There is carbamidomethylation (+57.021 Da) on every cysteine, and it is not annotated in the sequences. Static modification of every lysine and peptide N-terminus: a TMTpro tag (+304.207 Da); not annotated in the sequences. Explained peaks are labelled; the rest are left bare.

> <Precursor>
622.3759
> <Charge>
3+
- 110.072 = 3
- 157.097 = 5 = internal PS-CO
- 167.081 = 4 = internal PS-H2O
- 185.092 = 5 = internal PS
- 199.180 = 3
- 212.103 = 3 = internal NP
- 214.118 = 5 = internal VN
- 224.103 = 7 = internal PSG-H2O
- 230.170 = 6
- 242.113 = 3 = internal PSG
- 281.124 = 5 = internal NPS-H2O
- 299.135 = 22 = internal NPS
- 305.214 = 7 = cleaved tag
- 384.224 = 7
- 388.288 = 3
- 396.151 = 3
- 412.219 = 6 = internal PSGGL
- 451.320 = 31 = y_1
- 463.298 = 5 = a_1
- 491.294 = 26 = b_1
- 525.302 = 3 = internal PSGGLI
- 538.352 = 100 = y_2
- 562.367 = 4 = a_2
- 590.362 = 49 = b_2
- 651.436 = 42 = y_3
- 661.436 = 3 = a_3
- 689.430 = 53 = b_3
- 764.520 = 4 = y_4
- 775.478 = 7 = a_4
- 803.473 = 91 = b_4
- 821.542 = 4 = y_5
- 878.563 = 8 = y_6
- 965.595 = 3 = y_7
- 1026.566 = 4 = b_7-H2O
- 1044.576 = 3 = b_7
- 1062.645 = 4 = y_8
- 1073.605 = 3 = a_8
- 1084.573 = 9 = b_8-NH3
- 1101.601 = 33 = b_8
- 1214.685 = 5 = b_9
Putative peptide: WVVNPSGGLISK (99%)
Mods: only the fixed ones | Calculated mass: 1864.1068 Da | Error: -0.5 ppm | Explained intensity: 96% | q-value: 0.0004 | Protein match: Sterol carrier protein 2 (SCP2, A0A9F2WCJ2) | Protein positions: 339-350 | Protein's organism: Python bivittatus | Neutral mass: 1864.106 Da | Stretches of unproven order: none

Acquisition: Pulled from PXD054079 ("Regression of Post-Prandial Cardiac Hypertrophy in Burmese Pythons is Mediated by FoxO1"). The sample was taken from Python bivittatus. The sample: material: heart ventricle tissue; mixed: pooled feeding timepoints (TMT multiplex). Digest: trypsin. Spectrometer: Q Exactive HF-X. Multiply charged fragments may be listed at their singly charged m/z, since the data were charge-deconvoluted.